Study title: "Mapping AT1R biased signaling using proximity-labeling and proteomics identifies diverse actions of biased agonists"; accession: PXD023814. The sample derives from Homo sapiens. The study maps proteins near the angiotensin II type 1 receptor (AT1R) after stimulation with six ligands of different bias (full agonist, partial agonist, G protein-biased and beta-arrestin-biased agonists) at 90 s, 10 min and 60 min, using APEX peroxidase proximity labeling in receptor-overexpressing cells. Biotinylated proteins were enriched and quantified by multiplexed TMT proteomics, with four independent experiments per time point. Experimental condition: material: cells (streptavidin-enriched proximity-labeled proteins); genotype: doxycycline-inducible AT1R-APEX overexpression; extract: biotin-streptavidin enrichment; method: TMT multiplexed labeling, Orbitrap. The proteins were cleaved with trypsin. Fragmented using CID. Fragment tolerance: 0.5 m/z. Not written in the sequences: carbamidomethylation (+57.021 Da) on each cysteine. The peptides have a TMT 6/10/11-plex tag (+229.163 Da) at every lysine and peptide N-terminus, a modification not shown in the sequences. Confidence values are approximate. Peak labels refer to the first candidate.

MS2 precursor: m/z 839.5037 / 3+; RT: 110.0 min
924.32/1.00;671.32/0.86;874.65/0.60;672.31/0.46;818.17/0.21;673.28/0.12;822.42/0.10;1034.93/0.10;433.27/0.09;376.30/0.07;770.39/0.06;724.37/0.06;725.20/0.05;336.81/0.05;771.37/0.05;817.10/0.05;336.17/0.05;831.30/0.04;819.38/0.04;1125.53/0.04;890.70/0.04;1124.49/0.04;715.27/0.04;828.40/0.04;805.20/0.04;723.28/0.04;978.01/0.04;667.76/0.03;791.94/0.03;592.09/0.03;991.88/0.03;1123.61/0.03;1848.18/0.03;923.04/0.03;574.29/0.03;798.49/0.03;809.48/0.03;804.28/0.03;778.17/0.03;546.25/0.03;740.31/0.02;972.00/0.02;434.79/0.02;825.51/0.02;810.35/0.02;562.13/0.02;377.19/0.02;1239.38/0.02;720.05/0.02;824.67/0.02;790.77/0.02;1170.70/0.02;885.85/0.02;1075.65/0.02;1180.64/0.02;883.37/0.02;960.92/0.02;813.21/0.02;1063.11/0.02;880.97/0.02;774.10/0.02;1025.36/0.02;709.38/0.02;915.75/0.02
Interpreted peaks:
671.32	y4+
672.31	y4+ iso1
433.27	y6-H2O++
376.30	y1+
770.39	y5+
724.37	b10++
336.17	y4++
667.76	b9++
592.09	y8++
1123.61	b7+
574.29	y3+
798.49	b4+
377.19	y1+ iso1
Sequences that fit:
1) YYELLLVNPIWLVPPTK - confident
Mods: only the fixed ones; Elemental formula: C119[13C]8H196N22[15N]2O28; Calculated monoisotopic mass: 2515.4860 Da; Precursor mass error: +1.3 ppm; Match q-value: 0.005; Taxon: Homo sapiens; Precursor neutral mass: 2515.489 Da; Residues the ladder does not order: Y1-L4, L5-V7, N8-P9, W11-L12, P15-T16